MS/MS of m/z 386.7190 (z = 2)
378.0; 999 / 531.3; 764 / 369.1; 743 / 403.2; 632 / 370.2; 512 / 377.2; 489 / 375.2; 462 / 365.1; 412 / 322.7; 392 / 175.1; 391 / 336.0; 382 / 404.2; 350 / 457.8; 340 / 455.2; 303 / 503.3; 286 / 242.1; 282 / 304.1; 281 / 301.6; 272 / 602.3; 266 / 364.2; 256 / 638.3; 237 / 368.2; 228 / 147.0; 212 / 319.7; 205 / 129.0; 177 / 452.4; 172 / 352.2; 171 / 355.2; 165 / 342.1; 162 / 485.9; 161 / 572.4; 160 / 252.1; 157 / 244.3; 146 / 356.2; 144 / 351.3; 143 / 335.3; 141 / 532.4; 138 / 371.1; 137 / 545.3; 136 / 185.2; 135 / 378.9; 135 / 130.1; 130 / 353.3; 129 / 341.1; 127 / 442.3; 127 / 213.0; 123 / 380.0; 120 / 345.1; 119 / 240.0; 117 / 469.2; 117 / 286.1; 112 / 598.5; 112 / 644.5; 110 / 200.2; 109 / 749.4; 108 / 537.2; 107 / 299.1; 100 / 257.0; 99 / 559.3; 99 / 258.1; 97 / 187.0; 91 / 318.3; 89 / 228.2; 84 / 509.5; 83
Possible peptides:
1) AGLQVER (confident, 99%)
Molecular formula: C32H57N11O11
Theoretical neutral mass: 771.4239 Da
Mass error: -0.6 ppm
Intensity explained: 30%
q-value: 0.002
Protein's organism: Thermaerobacillus caldiproteolyticus
Precursor neutral mass: 771.423 Da
Assignments:
378.0; 999 precursor-H2O++ / 531.3; 764 y4 / 369.1; 743 n/a / 403.2; 632 y3 / 370.2; 512 n/a / 377.2; 489 n/a / 375.2; 462 n/a / 365.1; 412 n/a / 322.7; 392 y5++ / 175.1; 391 y1 / 336.0; 382 n/a / 404.2; 350 n/a / 457.8; 340 n/a / 455.2; 303 n/a / 503.3; 286 n/a / 242.1; 282 b3 / 304.1; 281 y2 / 301.6; 272 n/a / 602.3; 266 n/a / 364.2; 256 n/a / 638.3; 237 n/a / 368.2; 228 n/a / 147.0; 212 n/a / 319.7; 205 n/a / 129.0; 177 b2 / 452.4; 172 n/a / 352.2; 171 b4-H2O / 355.2; 165 n/a / 342.1; 162 n/a / 485.9; 161 n/a / 572.4; 160 n/a / 252.1; 157 n/a / 244.3; 146 n/a / 356.2; 144 n/a / 351.3; 143 y6++ / 335.3; 141 n/a / 532.4; 138 y4 M+1 / 371.1; 137 n/a / 545.3; 136 n/a / 185.2; 135 n/a / 378.9; 135 n/a / 130.1; 130 n/a / 353.3; 129 n/a / 341.1; 127 n/a / 442.3; 127 n/a / 213.0; 123 n/a / 380.0; 120 n/a / 345.1; 119 n/a / 240.0; 117 n/a / 469.2; 117 b5 / 286.1; 112 n/a / 598.5; 112 n/a / 644.5; 110 n/a / 200.2; 109 n/a / 749.4; 108 n/a / 537.2; 107 n/a / 299.1; 100 n/a / 257.0; 99 n/a / 559.3; 99 n/a / 258.1; 97 n/a / 187.0; 91 n/a / 318.3; 89 n/a / 228.2; 84 n/a / 509.5; 83 n/a

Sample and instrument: The origin of the sample is Thermaerobacillus caldiproteolyticus. The sample: strain: 1A02591; material: culture supernatant (secretome); medium: casein medium (0.3% casein, 0.2% yeast extract, artificial seawater, pH 7.5); time: 12 h growth at 55°C; extract: TCA/acetone precipitated proteins, trypsin digest; genome: JAEILW000000000. Proteins were subjected to digestion with trypsin. The fragmentation method was CID, and the measurements were made on LTQ Orbitrap Elite. Expect fragment mass errors of up to 0.5 m/z.